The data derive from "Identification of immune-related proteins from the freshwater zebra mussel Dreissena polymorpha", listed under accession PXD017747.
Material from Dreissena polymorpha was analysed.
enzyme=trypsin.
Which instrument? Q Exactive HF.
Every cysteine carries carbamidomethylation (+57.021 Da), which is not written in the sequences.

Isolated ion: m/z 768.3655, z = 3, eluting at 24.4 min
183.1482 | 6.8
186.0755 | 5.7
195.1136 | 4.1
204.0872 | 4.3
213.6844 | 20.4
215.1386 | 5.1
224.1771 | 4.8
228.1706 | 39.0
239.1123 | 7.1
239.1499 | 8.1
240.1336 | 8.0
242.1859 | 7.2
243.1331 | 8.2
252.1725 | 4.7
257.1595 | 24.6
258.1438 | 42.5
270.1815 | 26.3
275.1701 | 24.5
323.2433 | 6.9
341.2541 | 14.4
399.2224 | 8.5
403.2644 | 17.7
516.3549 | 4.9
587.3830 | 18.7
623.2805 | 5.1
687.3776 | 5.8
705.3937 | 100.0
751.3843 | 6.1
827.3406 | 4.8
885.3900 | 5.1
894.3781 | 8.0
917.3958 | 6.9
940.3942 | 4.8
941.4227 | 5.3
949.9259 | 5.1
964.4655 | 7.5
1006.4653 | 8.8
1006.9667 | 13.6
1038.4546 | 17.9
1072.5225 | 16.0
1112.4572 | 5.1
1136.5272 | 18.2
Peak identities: 275.1701 -> y2 | 403.2644 -> y3 | 516.3549 -> y4 | 587.3830 -> y5 | 964.4655 -> y8 | 1136.5272 -> y10 | 917.3958 -> y16 2+ | 1038.4546 -> y18 2+ | 228.1706 -> b2 | 341.2541 -> b3 | 894.3781 -> b16 2+ | 257.1595 -> y2-H2O | 258.1438 -> y2-NH3 | 1072.5225 -> y10-CH4SO | 323.2433 -> b3-H2O | 1006.4653 -> b18-NH3 2+ | 215.1386 -> LE-CO internal | 239.1123 -> TH internal | 242.1859 -> KL internal | 243.1331 -> LE internal | 1006.9667 -> b18-NH3 2+ M+1
Putative peptide: VKLESQEDTHGDDM[Oxidation]DALKQK, probability 90%
Formula: C94H155N27O38S; Monoisotopic mass: 2302.0747 Da; Intensity explained: 56%; Protein: Superoxide dismutase copper/zinc binding domain-containing protein (DPMN_117744, A0A9D4JL19); Location: 36-55; Organism: Dreissena polymorpha; Measured neutral mass: 2302.075 Da